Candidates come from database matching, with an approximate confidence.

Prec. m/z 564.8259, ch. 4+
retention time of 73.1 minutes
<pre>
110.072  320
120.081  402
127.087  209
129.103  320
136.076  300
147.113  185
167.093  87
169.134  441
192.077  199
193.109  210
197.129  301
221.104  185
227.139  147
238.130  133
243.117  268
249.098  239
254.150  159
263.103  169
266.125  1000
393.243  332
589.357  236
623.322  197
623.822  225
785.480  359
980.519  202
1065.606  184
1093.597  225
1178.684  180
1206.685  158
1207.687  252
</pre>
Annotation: no assignments
Proposed peptide: no reliable match
Measured neutral mass: 2255.274 Da

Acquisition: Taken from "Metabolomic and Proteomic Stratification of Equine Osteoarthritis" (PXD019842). Organism(s): Equus caballus. Sample conditions: material: synovial fluid; extract: ProteoMiner depleted. Proteins were proteolysed with trypsin. Instrument | Q Exactive.